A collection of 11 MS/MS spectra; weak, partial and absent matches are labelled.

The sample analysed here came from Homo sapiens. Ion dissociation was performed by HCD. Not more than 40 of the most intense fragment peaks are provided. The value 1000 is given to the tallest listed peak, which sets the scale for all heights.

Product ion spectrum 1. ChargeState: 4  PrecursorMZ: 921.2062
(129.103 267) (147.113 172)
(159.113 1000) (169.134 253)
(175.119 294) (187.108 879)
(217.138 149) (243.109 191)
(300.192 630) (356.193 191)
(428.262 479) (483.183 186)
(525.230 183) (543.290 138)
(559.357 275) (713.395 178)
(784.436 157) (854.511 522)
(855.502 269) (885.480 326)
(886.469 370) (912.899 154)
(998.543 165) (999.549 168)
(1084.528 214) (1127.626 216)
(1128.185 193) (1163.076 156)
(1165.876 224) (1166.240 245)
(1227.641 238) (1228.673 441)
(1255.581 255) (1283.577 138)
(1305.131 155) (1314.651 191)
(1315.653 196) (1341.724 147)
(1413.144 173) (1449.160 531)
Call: SVLMGANIASEVADEKFC[Carbamidomethyl]ETTIGC[Carbamidomethyl]KDPAQGQLLK as its M+1 isotope
Assignment confidence: low
Explained peaks:
(129.103 267)(y1-H2O) (147.113 172)(y1)
(159.113 1000)(a2) (169.134 253)(?)
(175.119 294)(?) (187.108 879)(b2)
(217.138 149)(?) (243.109 191)(internal-GAN)
(300.192 630)(b3) (356.193 191)(internal-GANI)
(428.262 479)(?) (483.183 186)(?)
(525.230 183)(?) (543.290 138)(?)
(559.357 275)(?) (713.395 178)(?)
(784.436 157)(?) (854.511 522)(y8)
(855.502 269)(?) (885.480 326)(?)
(886.469 370)(?) (912.899 154)(?)
(998.543 165)(?) (999.549 168)(?)
(1084.528 214)(?) (1127.626 216)(?)
(1128.185 193)(?) (1163.076 156)(?)
(1165.876 224)(?) (1166.240 245)(?)
(1227.641 238)(?) (1228.673 441)(?)
(1255.581 255)(?) (1283.577 138)(b24-H2O^2+)
(1305.131 155)(?) (1314.651 191)(?)
(1315.653 196)(?) (1341.724 147)(?)
(1413.144 173)(?) (1449.160 531)(?)

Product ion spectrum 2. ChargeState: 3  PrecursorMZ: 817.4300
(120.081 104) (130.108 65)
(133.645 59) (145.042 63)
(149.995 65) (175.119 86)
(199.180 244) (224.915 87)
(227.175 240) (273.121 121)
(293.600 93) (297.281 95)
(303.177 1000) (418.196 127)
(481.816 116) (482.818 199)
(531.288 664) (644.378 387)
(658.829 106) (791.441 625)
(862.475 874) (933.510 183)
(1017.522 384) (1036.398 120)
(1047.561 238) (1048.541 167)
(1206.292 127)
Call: LLLAEQGYEVAQSNAAFILDQR as its M+1 isotope
Assignment confidence: fairly high
Modified residues: none
Organism: Homo sapiens
Explained peaks:
(120.081 104)(immonium F) (130.108 65)(?)
(133.645 59)(?) (145.042 63)(?)
(149.995 65)(?) (175.119 86)(y1)
(199.180 244)(a2) (224.915 87)(?)
(227.175 240)(b2) (273.121 121)(internal-SNA)
(293.600 93)(?) (297.281 95)(?)
(303.177 1000)(y2) (418.196 127)(?)
(481.816 116)(?) (482.818 199)(?)
(531.288 664)(y4) (644.378 387)(y5)
(658.829 106)(y12-NH3^2+) (791.441 625)(y6)
(862.475 874)(y7) (933.510 183)(y8)
(1017.522 384)(b9) (1036.398 120)(?)
(1047.561 238)(y9) (1048.541 167)(?)
(1206.292 127)(?)

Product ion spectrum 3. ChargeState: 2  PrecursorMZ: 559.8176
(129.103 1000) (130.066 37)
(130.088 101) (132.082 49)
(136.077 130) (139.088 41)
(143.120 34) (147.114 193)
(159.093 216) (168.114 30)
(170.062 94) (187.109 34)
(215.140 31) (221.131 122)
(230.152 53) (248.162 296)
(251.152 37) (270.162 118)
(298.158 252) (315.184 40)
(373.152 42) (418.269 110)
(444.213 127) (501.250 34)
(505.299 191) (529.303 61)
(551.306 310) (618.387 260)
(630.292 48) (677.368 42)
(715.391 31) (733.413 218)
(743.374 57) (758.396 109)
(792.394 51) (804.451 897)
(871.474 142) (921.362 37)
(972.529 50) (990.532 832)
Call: KWADLSGITK
Assignment confidence: high
Modified residues: none
Mass error: +6.7 ppm
Organism: Homo sapiens
Explained peaks:
(129.103 1000)(y1-H2O) (130.066 37)(?)
(130.088 101)(y1-NH3) (132.082 49)(?)
(136.077 130)(?) (139.088 41)(?)
(143.120 34)(?) (147.114 193)(y1)
(159.093 216)(immonium W) (168.114 30)(?)
(170.062 94)(?) (187.109 34)(?)
(215.140 31)(internal-IT) (221.131 122)(?)
(230.152 53)(y2-H2O) (248.162 296)(y2)
(251.152 37)(?) (270.162 118)(?)
(298.158 252)(b2-NH3) (315.184 40)(b2)
(373.152 42)(internal-WAD) (418.269 110)(y4)
(444.213 127)(?) (501.250 34)(b4)
(505.299 191)(y5) (529.303 61)(?)
(551.306 310)(p-NH3^2+) (618.387 260)(y6)
(630.292 48)(?) (677.368 42)(?)
(715.391 31)(?) (733.413 218)(y7)
(743.374 57)(?) (758.396 109)(b7)
(792.394 51)(?) (804.451 897)(y8)
(871.474 142)(b8) (921.362 37)(?)
(972.529 50)(b9) (990.532 832)(y9)

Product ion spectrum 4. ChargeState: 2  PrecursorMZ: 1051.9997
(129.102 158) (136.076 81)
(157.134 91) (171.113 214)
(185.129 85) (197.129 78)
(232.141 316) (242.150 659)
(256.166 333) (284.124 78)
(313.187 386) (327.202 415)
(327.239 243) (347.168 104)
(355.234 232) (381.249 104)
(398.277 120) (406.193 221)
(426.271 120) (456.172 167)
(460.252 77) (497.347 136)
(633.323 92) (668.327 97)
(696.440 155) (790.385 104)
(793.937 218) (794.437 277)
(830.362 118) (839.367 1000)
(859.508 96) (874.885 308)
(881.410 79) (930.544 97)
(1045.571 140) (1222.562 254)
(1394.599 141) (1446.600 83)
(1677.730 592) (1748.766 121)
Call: VAAIAPGEGDGGGGGFGSWLDGR
Assignment confidence: fairly high
Modified residues: none
Mass error: +1.5 ppm
Organism: Homo sapiens
Explained peaks:
(129.102 158)(?) (136.076 81)(?)
(157.134 91)(internal-AI-CO) (171.113 214)(b2)
(185.129 85)(internal-AI) (197.129 78)(?)
(232.141 316)(y2) (242.150 659)(b3)
(256.166 333)(internal-AAI) (284.124 78)(internal-PGE)
(313.187 386)(?) (327.202 415)(internal-AAIA)
(327.239 243)(a4) (347.168 104)(y3)
(355.234 232)(b4) (381.249 104)(?)
(398.277 120)(a5) (406.193 221)(?)
(426.271 120)(b5) (456.172 167)(internal-PGEGD)
(460.252 77)(y4) (497.347 136)(?)
(633.323 92)(?) (668.327 97)(?)
(696.440 155)(?) (790.385 104)(y7)
(793.937 218)(?) (794.437 277)(?)
(830.362 118)(y18-H2O^2+) (839.367 1000)(y18^2+)
(859.508 96)(?) (874.885 308)(y19^2+)
(881.410 79)(?) (930.544 97)(?)
(1045.571 140)(?) (1222.562 254)(y13)
(1394.599 141)(y15) (1446.600 83)(?)
(1677.730 592)(y18) (1748.766 121)(y19)

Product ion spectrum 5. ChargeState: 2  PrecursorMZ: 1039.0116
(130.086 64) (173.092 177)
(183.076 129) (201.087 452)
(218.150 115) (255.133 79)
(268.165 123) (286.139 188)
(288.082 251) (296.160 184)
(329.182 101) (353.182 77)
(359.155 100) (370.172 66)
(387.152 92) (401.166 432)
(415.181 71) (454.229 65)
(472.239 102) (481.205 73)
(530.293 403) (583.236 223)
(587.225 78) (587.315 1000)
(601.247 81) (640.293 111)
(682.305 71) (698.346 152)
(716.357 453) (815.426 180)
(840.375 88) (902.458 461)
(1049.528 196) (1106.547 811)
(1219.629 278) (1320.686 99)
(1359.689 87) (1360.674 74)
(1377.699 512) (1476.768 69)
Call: EAIGDDVGTLGFSVEGPSQAK
Assignment confidence: high
Modified residues: none
Mass error: +3.6 ppm
Organism: Homo sapiens
Explained peaks:
(130.086 64)(y1-NH3) (173.092 177)(a2)
(183.076 129)(b2-H2O) (201.087 452)(b2)
(218.150 115)(y2) (255.133 79)(?)
(268.165 123)(?) (286.139 188)(internal-IGD)
(288.082 251)(internal-GDD) (296.160 184)(b3-H2O)
(329.182 101)(y3-NH3) (353.182 77)(b4-H2O)
(359.155 100)(?) (370.172 66)(internal-GPSQ)
(387.152 92)(internal-GDDV) (401.166 432)(internal-IGDD)
(415.181 71)(?) (454.229 65)(?)
(472.239 102)(?) (481.205 73)(?)
(530.293 403)(y5) (583.236 223)(b6-H2O)
(587.225 78)(?) (587.315 1000)(y6)
(601.247 81)(b6) (640.293 111)(?)
(682.305 71)(b7-H2O) (698.346 152)(y7-H2O)
(716.357 453)(y7) (815.426 180)(y8)
(840.375 88)(b9-H2O) (902.458 461)(y9)
(1049.528 196)(y10) (1106.547 811)(y11)
(1219.629 278)(y12) (1320.686 99)(y13)
(1359.689 87)(y14-H2O) (1360.674 74)(y14-NH3)
(1377.699 512)(y14) (1476.768 69)(y15)

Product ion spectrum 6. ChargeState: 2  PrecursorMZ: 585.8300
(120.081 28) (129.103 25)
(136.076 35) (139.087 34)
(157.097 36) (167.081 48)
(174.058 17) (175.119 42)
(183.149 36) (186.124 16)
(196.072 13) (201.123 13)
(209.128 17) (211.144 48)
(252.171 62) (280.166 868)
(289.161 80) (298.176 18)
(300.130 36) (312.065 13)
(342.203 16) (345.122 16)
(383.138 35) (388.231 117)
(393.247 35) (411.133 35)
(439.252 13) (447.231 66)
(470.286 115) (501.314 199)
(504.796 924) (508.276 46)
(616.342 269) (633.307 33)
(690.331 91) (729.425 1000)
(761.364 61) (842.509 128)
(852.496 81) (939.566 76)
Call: GSSPLLDIVGGR
Assignment confidence: high
Modified residues: none
Mass error: +4.3 ppm
Organism: Homo sapiens
Explained peaks:
(120.081 28)(?) (129.103 25)(internal-VG-CO)
(136.076 35)(?) (139.087 34)(?)
(157.097 36)(internal-VG) (167.081 48)(?)
(174.058 17)(?) (175.119 42)(y1)
(183.149 36)(internal-PL-CO) (186.124 16)(?)
(196.072 13)(?) (201.123 13)(?)
(209.128 17)(?) (211.144 48)(internal-PL)
(252.171 62)(?) (280.166 868)(internal-SPL-H2O)
(289.161 80)(y3) (298.176 18)(internal-SPL)
(300.130 36)(?) (312.065 13)(?)
(342.203 16)(internal-LLD) (345.122 16)(?)
(383.138 35)(?) (388.231 117)(y4)
(393.247 35)(?) (411.133 35)(?)
(439.252 13)(internal-PLLD) (447.231 66)(?)
(470.286 115)(y9^2+) (501.314 199)(y5)
(504.796 924)(y10-H2O^2+) (508.276 46)(?)
(616.342 269)(y6) (633.307 33)(?)
(690.331 91)(?) (729.425 1000)(y7)
(761.364 61)(?) (842.509 128)(y8)
(852.496 81)(?) (939.566 76)(y9)

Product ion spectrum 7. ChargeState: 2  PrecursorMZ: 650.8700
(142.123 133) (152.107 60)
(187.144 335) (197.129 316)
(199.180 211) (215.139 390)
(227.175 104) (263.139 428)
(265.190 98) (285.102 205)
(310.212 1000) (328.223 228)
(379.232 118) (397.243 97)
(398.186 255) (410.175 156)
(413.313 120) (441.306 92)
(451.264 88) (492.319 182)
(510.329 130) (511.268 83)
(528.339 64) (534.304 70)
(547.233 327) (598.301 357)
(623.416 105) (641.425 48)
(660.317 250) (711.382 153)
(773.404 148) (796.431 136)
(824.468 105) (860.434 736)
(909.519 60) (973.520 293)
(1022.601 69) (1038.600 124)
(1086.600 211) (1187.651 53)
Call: LTLLSLLHM[Oxidation]PF
Assignment confidence: high
Modified residues: oxidation on M9
Mass error: -0.5 ppm
Organism: Homo sapiens
Explained peaks:
(142.123 133)(?) (152.107 60)(?)
(187.144 335)(a2) (197.129 316)(b2-H2O)
(199.180 211)(internal-LL-CO) (215.139 390)(b2)
(227.175 104)(internal-LL) (263.139 428)(y2)
(265.190 98)(?) (285.102 205)(internal-HM[Oxidation])
(310.212 1000)(b3-H2O) (328.223 228)(b3)
(379.232 118)(?) (397.243 97)(?)
(398.186 255)(internal-LHM[Oxidation]) (410.175 156)(y3)
(413.313 120)(a4) (441.306 92)(b4)
(451.264 88)(internal-SLLH) (492.319 182)(?)
(510.329 130)(b5-H2O) (511.268 83)(internal-LLHM[Oxidation])
(528.339 64)(b5) (534.304 70)(?)
(547.233 327)(y4) (598.301 357)(?)
(623.416 105)(b6-H2O) (641.425 48)(b6)
(660.317 250)(y5) (711.382 153)(?)
(773.404 148)(y6) (796.431 136)(y7-CH4SO)
(824.468 105)(?) (860.434 736)(y7)
(909.519 60)(y8-CH4SO) (973.520 293)(y8)
(1022.601 69)(y9-CH4SO) (1038.600 124)(b9)
(1086.600 211)(y9) (1187.651 53)(y10)

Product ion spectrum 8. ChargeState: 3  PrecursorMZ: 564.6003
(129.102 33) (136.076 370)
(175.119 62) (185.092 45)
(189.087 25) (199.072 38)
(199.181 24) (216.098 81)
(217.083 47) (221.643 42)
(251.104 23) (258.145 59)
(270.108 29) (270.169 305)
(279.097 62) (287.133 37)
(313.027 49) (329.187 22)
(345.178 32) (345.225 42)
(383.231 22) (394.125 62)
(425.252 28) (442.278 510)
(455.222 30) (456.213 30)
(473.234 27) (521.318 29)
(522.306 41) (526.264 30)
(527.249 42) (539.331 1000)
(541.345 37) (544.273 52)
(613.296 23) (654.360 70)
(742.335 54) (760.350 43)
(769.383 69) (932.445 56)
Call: SGISQASEYDDPPGLR
Assignment confidence: high
Modified residues: none
Mass error: -0.5 ppm
Organism: Homo sapiens
Explained peaks:
(129.102 33)(?) (136.076 370)(immonium Y)
(175.119 62)(y1) (185.092 45)(?)
(189.087 25)(internal-SE-CO) (199.072 38)(internal-SE-H2O)
(199.181 24)(?) (216.098 81)(internal-SQ)
(217.083 47)(internal-SE) (221.643 42)(y4^2+)
(251.104 23)(internal-YD-CO) (258.145 59)(b3)
(270.108 29)(?) (270.169 305)(y5^2+)
(279.097 62)(internal-YD) (287.133 37)(internal-SQA)
(313.027 49)(?) (329.187 22)(?)
(345.178 32)(b4) (345.225 42)(y3)
(383.231 22)(?) (394.125 62)(internal-YDD)
(425.252 28)(y4-NH3) (442.278 510)(y4)
(455.222 30)(b5-H2O) (456.213 30)(b5-NH3)
(473.234 27)(b5) (521.318 29)(?)
(522.306 41)(y5-NH3) (526.264 30)(b6-H2O)
(527.249 42)(b6-NH3) (539.331 1000)(y5)
(541.345 37)(?) (544.273 52)(b6)
(613.296 23)(b7-H2O) (654.360 70)(y6)
(742.335 54)(b8-H2O) (760.350 43)(b8)
(769.383 69)(y7) (932.445 56)(y8)

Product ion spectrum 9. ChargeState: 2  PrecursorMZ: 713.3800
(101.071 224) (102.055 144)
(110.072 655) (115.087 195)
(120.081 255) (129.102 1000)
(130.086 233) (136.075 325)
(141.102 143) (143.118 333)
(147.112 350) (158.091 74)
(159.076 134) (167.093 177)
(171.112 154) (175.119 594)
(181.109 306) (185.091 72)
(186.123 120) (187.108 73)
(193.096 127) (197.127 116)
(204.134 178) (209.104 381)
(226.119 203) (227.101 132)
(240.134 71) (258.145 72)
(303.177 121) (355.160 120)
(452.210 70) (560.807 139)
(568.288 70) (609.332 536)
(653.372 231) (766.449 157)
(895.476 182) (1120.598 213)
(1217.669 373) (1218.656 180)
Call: HAPPQELGPPVQR
Assignment confidence: high
Modified residues: none
Mass error: -4.9 ppm
Organism: Homo sapiens
Explained peaks:
(101.071 224)(immonium Q) (102.055 144)(immonium E)
(110.072 655)(immonium H) (115.087 195)(?)
(120.081 255)(?) (129.102 1000)(?)
(130.086 233)(?) (136.075 325)(?)
(141.102 143)(?) (143.118 333)(internal-LG-CO)
(147.112 350)(?) (158.091 74)(y1-NH3)
(159.076 134)(?) (167.093 177)(?)
(171.112 154)(internal-LG) (175.119 594)(y1)
(181.109 306)(a2) (185.091 72)(?)
(186.123 120)(?) (187.108 73)(?)
(193.096 127)(?) (197.127 116)(internal-PV)
(204.134 178)(?) (209.104 381)(b2)
(226.119 203)(internal-PQ) (227.101 132)(?)
(240.134 71)(?) (258.145 72)(?)
(303.177 121)(y2) (355.160 120)(internal-PQE)
(452.210 70)(internal-PPQE) (560.807 139)(y10^2+)
(568.288 70)(?) (609.332 536)(y11^2+)
(653.372 231)(y6) (766.449 157)(y7)
(895.476 182)(?) (1120.598 213)(y10)
(1217.669 373)(y11) (1218.656 180)(?)

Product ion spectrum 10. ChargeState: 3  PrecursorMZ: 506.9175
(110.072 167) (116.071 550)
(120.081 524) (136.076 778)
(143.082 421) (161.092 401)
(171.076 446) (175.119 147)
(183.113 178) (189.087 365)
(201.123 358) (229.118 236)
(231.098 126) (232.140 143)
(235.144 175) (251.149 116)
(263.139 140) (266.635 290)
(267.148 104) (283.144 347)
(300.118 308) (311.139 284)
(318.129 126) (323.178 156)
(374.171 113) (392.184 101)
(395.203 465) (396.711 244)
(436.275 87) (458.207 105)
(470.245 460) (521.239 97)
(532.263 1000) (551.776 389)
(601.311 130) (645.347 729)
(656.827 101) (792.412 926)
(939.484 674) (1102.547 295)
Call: STEVYFFLHYGR
Assignment confidence: high
Modified residues: none
Mass error: +0.2 ppm
Organism: Homo sapiens
Explained peaks:
(110.072 167)(immonium H) (116.071 550)(?)
(120.081 524)(immonium F) (136.076 778)(immonium Y)
(143.082 421)(?) (161.092 401)(a2)
(171.076 446)(b2-H2O) (175.119 147)(y1)
(183.113 178)(?) (189.087 365)(b2)
(201.123 358)(internal-EV-CO) (229.118 236)(internal-EV)
(231.098 126)(internal-TE) (232.140 143)(y2)
(235.144 175)(internal-VY-CO) (251.149 116)(internal-LH)
(263.139 140)(internal-VY) (266.635 290)(y4^2+)
(267.148 104)(?) (283.144 347)(internal-YF-CO)
(300.118 308)(b3-H2O) (311.139 284)(internal-YF)
(318.129 126)(b3) (323.178 156)(y5^2+)
(374.171 113)(internal-EVY-H2O) (392.184 101)(internal-EVY)
(395.203 465)(y3) (396.711 244)(y6^2+)
(436.275 87)(?) (458.207 105)(internal-YFF)
(470.245 460)(y7^2+) (521.239 97)(?)
(532.263 1000)(y4) (551.776 389)(y8^2+)
(601.311 130)(y9^2+) (645.347 729)(y5)
(656.827 101)(y10-H2O^2+) (792.412 926)(y6)
(939.484 674)(y7) (1102.547 295)(y8)

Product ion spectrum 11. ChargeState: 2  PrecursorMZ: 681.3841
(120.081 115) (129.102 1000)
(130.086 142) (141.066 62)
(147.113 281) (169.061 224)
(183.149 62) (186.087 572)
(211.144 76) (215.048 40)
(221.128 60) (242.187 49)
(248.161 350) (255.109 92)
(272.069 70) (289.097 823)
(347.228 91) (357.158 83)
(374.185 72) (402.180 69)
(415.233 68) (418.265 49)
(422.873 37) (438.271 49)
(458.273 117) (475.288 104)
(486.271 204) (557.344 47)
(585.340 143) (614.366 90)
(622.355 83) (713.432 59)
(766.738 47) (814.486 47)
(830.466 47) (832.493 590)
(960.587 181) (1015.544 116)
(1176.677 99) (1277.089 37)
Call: QC[Carbamidomethyl]IKPLFGAVTK
Assignment confidence: high
Modified residues: carbamidomethylation on C2
Mass error: -0.0 ppm
Organism: Homo sapiens
Explained peaks:
(120.081 115)(immonium F) (129.102 1000)(y1-H2O)
(130.086 142)(y1-NH3) (141.066 62)(?)
(147.113 281)(y1) (169.061 224)(?)
(183.149 62)(internal-PL-CO) (186.087 572)(?)
(211.144 76)(internal-PL) (215.048 40)(?)
(221.128 60)(?) (242.187 49)(internal-IK)
(248.161 350)(y2) (255.109 92)(?)
(272.069 70)(b2-NH3) (289.097 823)(b2)
(347.228 91)(y3) (357.158 83)(?)
(374.185 72)(a3) (402.180 69)(b3)
(415.233 68)(internal-PLFG) (418.265 49)(y4)
(422.873 37)(?) (438.271 49)(?)
(458.273 117)(?) (475.288 104)(y5)
(486.271 204)(internal-PLFGA) (557.344 47)(?)
(585.340 143)(internal-PLFGAV) (614.366 90)(?)
(622.355 83)(y6) (713.432 59)(?)
(766.738 47)(?) (814.486 47)(y8-H2O)
(830.466 47)(?) (832.493 590)(y8)
(960.587 181)(y9) (1015.544 116)(b9)
(1176.677 99)(?) (1277.089 37)(?)